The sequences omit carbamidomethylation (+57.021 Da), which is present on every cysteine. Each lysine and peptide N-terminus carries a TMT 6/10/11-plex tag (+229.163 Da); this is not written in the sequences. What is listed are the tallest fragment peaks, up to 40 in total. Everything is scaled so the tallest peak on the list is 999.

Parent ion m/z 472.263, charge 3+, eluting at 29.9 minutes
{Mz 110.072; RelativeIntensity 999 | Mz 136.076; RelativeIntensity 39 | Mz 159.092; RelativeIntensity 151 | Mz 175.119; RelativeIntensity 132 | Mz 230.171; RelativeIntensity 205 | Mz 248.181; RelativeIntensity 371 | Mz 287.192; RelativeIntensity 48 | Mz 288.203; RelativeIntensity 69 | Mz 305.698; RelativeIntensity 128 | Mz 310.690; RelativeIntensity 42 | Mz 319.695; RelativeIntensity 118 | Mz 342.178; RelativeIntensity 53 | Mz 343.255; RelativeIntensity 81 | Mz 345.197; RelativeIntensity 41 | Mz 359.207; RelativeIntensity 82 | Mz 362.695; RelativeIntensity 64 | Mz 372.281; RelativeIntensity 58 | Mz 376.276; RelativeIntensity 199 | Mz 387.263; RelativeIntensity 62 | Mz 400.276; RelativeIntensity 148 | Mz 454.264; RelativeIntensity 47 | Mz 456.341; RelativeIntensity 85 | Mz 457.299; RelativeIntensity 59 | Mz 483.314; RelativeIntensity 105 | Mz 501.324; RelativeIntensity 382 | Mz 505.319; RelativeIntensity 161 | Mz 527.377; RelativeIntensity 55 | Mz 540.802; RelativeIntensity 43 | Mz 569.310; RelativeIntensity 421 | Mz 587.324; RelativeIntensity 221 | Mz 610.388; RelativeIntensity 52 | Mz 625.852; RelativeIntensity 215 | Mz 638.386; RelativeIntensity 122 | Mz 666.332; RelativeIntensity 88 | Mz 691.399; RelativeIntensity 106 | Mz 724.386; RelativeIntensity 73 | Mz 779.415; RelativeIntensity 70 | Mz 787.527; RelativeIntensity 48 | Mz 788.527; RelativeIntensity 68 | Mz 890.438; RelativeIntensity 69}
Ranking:
1) DLEHWEK | 0.98
Formula: C59[13C]8H101N13[15N]2O18
Calculated mass: 1413.7658 Da
Protein: RNA polymerase II-associated protein 3 (Rpap3, Q68FQ7)
Measured neutral mass: 1413.767 Da
Stretches of unproven order: L2-E3
Interpreted peaks: [(376.28, "y1"), (505.32, "y2"), (691.40, "y3"), (345.20, "b1"), (587.32, "b3"), (724.39, "b4"), (362.70, "b4 2+"), (569.31, "b3-H2O"), (110.07, "H immonium"), (159.09, "W immonium"), (230.17, "intact tag")]

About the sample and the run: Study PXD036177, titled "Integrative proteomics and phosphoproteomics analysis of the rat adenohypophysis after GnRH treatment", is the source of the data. The sample comes from Rattus norvegicus. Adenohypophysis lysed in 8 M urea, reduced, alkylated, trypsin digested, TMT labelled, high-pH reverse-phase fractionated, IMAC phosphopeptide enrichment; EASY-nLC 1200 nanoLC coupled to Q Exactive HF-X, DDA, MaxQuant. Experimental condition: material: adenohypophysis; multiplexed conditions: negative control and GnRH (gonadorelin) treated. Enzyme: trypsin. Precursors were fragmented using HCD.